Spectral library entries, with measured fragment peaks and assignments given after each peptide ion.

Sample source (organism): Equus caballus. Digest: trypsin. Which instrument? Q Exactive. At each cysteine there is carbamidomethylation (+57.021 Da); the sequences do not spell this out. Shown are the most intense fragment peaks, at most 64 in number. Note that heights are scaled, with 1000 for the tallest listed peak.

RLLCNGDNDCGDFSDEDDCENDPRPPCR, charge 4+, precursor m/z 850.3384
(120.081 339) "F immonium", (133.044 107) "C(cam) immonium", (175.119 51) "y1", (254.162 63) "int(PR)", (270.193 60) "b2"
(333.086 63) "int(DCG)", (355.282 55) "a3", (383.277 157) "b3", (391.709 1000) "y6 2+", (451.324 54)
(529.257 156) "y4", (543.308 116) "b4", (626.309 106), (650.779 77) "y10 2+", (657.350 83) "b5"
(660.349 49), (691.401 50), (708.293 79) "y11 2+", (714.372 68) "b6", (765.385 80) "y6-NH3"
(765.807 51) "y12 2+", (782.410 443) "y6", (829.400 153) "b7", (830.829 62), (888.342 81)
(931.358 125) "y15 2+", (943.441 54) "b8", (1004.893 73) "y16 2+", (1058.471 135) "b9", (1390.550 73) "b12"
Probability correct: 99%